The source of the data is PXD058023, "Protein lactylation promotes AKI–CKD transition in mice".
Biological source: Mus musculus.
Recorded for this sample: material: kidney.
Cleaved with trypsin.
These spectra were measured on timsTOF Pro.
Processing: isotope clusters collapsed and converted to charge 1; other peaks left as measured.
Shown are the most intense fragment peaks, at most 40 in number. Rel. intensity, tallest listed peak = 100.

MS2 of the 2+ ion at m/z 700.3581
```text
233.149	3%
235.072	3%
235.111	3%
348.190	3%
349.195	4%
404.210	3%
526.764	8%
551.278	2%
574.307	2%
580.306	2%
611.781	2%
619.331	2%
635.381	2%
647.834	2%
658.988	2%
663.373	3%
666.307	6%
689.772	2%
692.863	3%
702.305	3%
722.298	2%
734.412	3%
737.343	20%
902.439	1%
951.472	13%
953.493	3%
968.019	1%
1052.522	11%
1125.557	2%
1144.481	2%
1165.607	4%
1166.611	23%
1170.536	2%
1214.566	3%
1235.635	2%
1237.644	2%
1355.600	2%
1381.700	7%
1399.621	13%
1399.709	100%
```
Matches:
1. YALTK[hydroxyisobutyryl]ADFEQK [0.90]
Modifications: hydroxyisobutyrylation on K5; Elemental formula: C64H98N14O21; Theoretical neutral mass: 1398.7031 Da; Mass error: -1.0 ppm; Matched intensity: 67%; Bond coverage: 8 of 10; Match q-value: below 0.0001; From protein: F-BAR domain only protein 2 (Fcho2, Q3UQN2); Observed mass: 1398.702 Da
Peak identities: b2 (235.111) | b3 (348.190) | y3 (404.210) | y8++ (526.764) | y4 (551.278) | y9-H2O++ (574.307) | b5 (663.373) | y5 (666.307) | b6 (734.412) | y6 (737.343) | y7 (951.472) | y8 (1052.522) | b9 (1125.557) | y9 (1165.607) | precursor (1399.709)